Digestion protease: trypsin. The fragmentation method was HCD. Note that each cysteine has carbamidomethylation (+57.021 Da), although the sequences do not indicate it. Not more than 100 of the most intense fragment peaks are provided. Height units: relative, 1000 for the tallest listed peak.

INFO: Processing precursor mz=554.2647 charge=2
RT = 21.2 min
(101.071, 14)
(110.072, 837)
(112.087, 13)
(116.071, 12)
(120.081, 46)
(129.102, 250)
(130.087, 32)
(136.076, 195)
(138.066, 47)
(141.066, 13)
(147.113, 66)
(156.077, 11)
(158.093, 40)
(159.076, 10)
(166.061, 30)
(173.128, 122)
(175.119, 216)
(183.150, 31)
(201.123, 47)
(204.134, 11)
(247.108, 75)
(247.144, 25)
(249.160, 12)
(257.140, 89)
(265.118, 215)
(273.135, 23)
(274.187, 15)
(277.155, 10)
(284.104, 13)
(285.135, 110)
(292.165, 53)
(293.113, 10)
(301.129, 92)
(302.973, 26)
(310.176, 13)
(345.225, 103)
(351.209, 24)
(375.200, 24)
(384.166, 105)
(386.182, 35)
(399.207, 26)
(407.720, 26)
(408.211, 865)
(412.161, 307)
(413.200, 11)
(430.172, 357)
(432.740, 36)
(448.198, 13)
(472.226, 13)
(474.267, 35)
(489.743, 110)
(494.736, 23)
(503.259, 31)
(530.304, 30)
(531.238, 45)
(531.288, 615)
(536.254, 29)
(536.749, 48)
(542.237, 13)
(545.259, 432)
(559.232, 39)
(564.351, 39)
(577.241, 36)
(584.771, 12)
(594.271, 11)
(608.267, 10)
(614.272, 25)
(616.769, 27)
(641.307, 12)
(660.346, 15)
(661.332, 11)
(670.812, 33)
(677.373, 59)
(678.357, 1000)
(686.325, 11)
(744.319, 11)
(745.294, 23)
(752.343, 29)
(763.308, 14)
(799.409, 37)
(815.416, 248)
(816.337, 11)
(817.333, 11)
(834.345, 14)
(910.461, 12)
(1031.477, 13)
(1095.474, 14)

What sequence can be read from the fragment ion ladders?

Precursor m/z 554.2647 at 2+ works out to 1106.515 Da neutral mass.

y ions: C-terminus first, starting mass water plus a proton (19.018):
y1 175.119: +156.101 = R
y2 274.187: +99.068 = V
y3 345.225: +71.038 = A
y4 474.267: +129.042 = tentatively E
y5 531.288: +57.021 = G
y6 678.357: +147.069 = F
y7 815.416: +137.059 = H
Last y ion to MH+: 292.11 = maybe E + Y; order not shown

b ladder, read from the N-terminal end, beginning with a proton (1.007):
b2 293.113: +292.106 = maybe E + Y; order not shown
b3 430.172: +137.059 = H
b4 577.241: +147.069 = F
b? 763.308: +186.067 = maybe W, or A + D, or E + G; order not shown
b? 834.345: +71.037 = A
MH+ - H2O - last b ion: 255.17 = maybe R + V; order not shown

That gives <292.106>HFG<129.042>AVR; these steps do not settle the rest.

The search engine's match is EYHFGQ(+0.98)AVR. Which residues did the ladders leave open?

- EY: calculated 292.106, observed 292.106
- Q(+0.98): calculated 129.043, observed 129.042
Its calculated mass is 1106.515 Da, and the precursor gives 1106.515.

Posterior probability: 99%
Assigned peaks:
y(6): 678.357
y(7) 2+: 408.211
H immonium: 110.072
y(5): 531.288
prec-H2O 2+: 545.259
b(3): 430.172
b(3)-H2O: 412.161
y(7): 815.416
y(1): 175.119
a(2): 265.118
Y immonium: 136.076
y(8) 2+: 489.743
int. HF: 285.135
y(3): 345.225
int. YH: 301.129
int. HF-CO: 257.140
F immonium: 120.081
y(1)-NH3: 158.093
b(4)-H2O: 559.232
b(4): 577.241
y(4): 474.267
b(6)-H2O: 745.294
int. YH-CO: 273.135
y(2): 274.187
b(7): 834.345
b(6): 763.308
R-NH3 immonium: 112.087
int. YHF: 448.198
b(7)-H2O isotope: 817.333
b(7)-H2O: 816.337
y(6)-NH3: 661.332
b(2): 293.113